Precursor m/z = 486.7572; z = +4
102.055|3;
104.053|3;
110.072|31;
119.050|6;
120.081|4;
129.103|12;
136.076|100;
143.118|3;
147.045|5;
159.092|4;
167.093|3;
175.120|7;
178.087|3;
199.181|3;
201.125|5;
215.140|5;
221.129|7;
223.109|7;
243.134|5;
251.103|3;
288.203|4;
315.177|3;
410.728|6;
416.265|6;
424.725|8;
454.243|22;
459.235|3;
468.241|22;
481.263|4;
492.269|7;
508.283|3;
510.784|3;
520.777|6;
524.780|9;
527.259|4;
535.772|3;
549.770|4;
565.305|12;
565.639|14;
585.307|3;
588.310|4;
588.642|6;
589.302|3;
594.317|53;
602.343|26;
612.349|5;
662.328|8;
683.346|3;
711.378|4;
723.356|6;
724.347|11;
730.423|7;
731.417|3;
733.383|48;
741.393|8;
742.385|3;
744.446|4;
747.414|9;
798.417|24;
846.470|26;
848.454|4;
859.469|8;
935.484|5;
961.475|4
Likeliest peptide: YSARPSLEGHLMWQLR [0.99]
Formula: C87H134N26O23S
Precursor mass error: +8.3 ppm
Bond coverage: 12 of 15
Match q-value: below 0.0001
Source protein: RNA polymerase sigma-54 factor (rpoN, Q72BK7)
Protein positions: 118-133
Species: Nitratidesulfovibrio vulgaris
Observed mass: 1943.000 Da
Ion assignments: 102.055: Imm-E, 104.053: Imm-M, 110.072: Imm-H, 136.076: Imm-Y, 159.092: Imm-W, 175.120: y1, 201.125: internal SL, 215.140: internal LE-CO, 223.109: a2, 243.134: internal LE, 251.103: b2, 288.203: y2, 315.177: internal SAR, 416.265: y3, 492.269: y7^2+, 520.777: y8^2+, 549.770: b10^2+, 565.305: y14^3+, 565.639: y14^3+ 13C, 585.307: y9^2+, 594.317: y15^3+, 602.343: y4, 662.328: b6, 733.383: y5, 846.470: y6, 961.475: b9

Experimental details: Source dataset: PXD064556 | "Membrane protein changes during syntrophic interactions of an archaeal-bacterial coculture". The study covers Nitratidesulfovibrio vulgaris str. Hildenborough and Methanococcus maripaludis S2. The sample: material: whole cells; medium: CCMA medium, anaerobic, 37 °C; time: stationary phase. Cleavage enzyme: trypsin. MS/MS on Orbitrap Exploris 480, fragmentation by HCD.